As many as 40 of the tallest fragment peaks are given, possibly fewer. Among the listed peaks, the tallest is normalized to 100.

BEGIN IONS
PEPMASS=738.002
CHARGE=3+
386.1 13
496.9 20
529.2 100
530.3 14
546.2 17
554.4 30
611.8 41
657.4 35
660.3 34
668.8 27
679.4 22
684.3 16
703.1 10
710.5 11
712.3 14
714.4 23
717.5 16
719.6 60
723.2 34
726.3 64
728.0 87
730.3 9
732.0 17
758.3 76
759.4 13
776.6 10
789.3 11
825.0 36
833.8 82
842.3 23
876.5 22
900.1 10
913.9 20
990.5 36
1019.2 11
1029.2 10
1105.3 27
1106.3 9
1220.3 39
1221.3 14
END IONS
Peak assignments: y3+ = 386.1, b7++ = 496.9, b3+ = 529.2, b3+ isotope = 530.3, y4+ = 546.2, b8++ = 554.4, b9++ = 611.8, b4+ = 657.4, y5+ = 660.3, b10++ = 668.8, y11++ = 679.4, b11++ = 712.3, y12++ = 728.0, a5+ = 730.3, p-H2O+++ = 732.0, b5+ = 758.3, b5+ isotope = 759.4, b12++ = 776.6, y6+ = 789.3, b13-H2O++ = 825.0, b13++ = 833.8, y14++ = 842.3, y7+ = 876.5, y15++ = 900.1, b14++ = 913.9, y8+ = 990.5, b16++ = 1019.2, y9+ = 1105.3, y9+ isotope = 1106.3, y10+ = 1220.3, y10+ isotope = 1221.3
Plausible peptides:
  [TMT6plex]-LADQTPHDDNSENC[Carbamidomethyl]PNR	0.99
Calculated monoisotopic mass: 2210.9814 Da
Matched intensity: 79%
Bonds covered: 14 of 16
Source protein: Bud neck protein 5 (BNI5, P53890)
Protein positions: 253-269
Species: Saccharomyces cerevisiae
Measured neutral mass: 2210.984 Da

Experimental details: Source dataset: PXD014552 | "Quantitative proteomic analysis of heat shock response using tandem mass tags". Species of origin: Saccharomyces cerevisiae. Yeast proteome changes during the heat shock response were quantified with TMT 2-plex labelling to assess the precision of peptide-level quantitation using multinotch MS3. Each labelled mix combines two conditions, was fractionated by basic-pH reversed-phase chromatography, and was analysed as a series of fractions; three such experiments were run. Expect fragment mass errors of up to 0.5 m/z.